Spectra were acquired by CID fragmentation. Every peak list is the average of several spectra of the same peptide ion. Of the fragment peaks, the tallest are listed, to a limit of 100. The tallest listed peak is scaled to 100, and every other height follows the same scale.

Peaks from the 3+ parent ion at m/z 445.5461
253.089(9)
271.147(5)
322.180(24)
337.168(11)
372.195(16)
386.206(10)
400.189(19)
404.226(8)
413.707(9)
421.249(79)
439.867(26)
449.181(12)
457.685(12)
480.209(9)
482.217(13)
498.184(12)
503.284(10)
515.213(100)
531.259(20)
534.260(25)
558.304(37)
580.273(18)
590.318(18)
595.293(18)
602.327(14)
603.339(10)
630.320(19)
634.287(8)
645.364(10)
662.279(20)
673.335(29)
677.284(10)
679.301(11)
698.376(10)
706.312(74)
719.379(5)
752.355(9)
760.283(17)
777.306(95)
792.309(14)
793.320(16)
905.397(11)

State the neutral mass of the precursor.
The expression (m/z − 1.00728) × 3 evaluates to 1333.616 Da.

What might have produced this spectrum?
RNEDFDHVFR
How sure: 99%

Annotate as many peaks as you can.
y2+ (322.18), y3+ (421.25), y4+ (558.30), y5+ (673.34), y5++ (337.17), b2+ (271.15), b3+ (400.19), b4+ (515.21), b5+ (662.28), b6+ (777.31), b7++ (457.69), y3-NH3+ (404.23), b4-NH3+ (498.18), b6-NH3+ (760.28), a3+ (372.20), a5+ (634.29), parent-NH3+++ (439.87), internal-DH (253.09)

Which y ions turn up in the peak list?
y2, y3, y4 and y5.

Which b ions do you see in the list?
b2, b3, b4, b5, b6 and b7.

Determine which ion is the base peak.
It is b4+ at m/z 515.213: the first 4 residues (RNED), charge 1+.